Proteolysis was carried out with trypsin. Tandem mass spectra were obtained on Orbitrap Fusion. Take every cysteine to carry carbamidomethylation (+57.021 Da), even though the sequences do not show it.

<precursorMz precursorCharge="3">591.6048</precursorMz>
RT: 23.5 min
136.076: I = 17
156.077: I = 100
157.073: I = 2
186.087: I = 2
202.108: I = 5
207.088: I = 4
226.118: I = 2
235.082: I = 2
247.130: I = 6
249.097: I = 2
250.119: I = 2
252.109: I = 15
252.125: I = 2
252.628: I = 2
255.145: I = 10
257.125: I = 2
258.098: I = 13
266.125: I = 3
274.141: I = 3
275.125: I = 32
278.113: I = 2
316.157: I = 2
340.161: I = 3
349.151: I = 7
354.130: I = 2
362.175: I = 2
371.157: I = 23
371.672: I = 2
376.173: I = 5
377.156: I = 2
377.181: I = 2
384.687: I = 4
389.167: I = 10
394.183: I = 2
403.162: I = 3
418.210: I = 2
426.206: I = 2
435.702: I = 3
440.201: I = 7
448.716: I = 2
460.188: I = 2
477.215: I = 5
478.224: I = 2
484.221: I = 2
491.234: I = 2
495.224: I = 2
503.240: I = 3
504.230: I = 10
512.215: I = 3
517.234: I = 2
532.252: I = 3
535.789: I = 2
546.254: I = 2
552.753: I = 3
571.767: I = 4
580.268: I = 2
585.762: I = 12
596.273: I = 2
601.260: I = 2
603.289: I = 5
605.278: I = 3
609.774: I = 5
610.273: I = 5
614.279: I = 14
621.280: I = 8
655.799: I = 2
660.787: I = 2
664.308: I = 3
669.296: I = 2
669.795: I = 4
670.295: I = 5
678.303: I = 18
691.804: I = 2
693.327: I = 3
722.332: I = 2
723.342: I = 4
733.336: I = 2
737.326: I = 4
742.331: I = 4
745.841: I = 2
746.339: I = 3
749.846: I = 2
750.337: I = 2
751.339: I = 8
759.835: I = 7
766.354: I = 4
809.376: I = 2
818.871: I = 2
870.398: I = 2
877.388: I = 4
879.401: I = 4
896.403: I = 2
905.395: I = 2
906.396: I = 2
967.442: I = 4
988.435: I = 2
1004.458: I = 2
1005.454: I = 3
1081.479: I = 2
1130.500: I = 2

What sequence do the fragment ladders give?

With m/z 591.6048 and charge 3+, the precursor has a neutral mass of 1771.793 Da.

Reading from the C-terminal end, the y series starts at water plus a proton (19.018):
y1 156.077: +137.059 = H
y2 255.145: +99.068 = V
y3 418.210: +163.065 = Y
y4 532.252: +114.042 = N
y5 603.289: +71.037 = A
y6 766.354: +163.065 = Y
Gap between the last y ion and the whole peptide (MH+): 1006.45 = an unassigned stretch

The b ions, taken from the N-terminus, build up from a proton (1.007):
b2 275.125: +274.118 = perhaps H + H
b3 389.167: +114.042 = N
b5 614.279: +225.112 = possibly P + Q (order not shown)
b6 751.339: +137.060 = H
b7 879.401: +128.062 = Q

Joining the ladders at b 879.401 and y 766.354: 128.05 = Q

Sequence with mass gaps: [gap 274.118]N[gap 225.112]HQQYANYVH.

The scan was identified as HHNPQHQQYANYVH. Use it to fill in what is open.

HH weighs 274.118, for the gap of 274.118.
PQ weighs 225.111, for the gap of 225.112.
Its calculated mass is 1771.793 Da, and the precursor gives 1771.793.

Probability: 99%
Labelled peaks:
136.076  immonium Y
156.077  y1
186.087  internal-AN
226.118  internal-PQ
247.130  a2
250.119  internal-NY-CO
252.109  internal-HN
255.145  y2
257.125  internal-QQ
266.125  internal-QH
275.125  b2
278.113  internal-NY
340.161  internal-NPQ
349.151  internal-YAN
371.157  b3-H2O
376.173  b6^2
377.181  internal-NYV
389.167  b3
394.183  internal-QHQ
418.210  y3
440.201  b7^2
491.234  internal-PQHQ
495.224  b8-H2O^2
504.230  b8^2
512.215  internal-YANY
532.252  y4
580.268  y9^2
585.762  b9^2
596.273  b5-H2O
603.289  y5
614.279  b5
621.280  b10^2
669.296  b11-H2O^2
669.795  b11-NH3^2
670.295  b11-NH3^2 13C
678.303  b11^2
723.342  a6
749.846  y12^2
751.339  b6
759.835  b12^2
766.354  y6
809.376  b13^2
877.388  y7-NH3
879.401  b7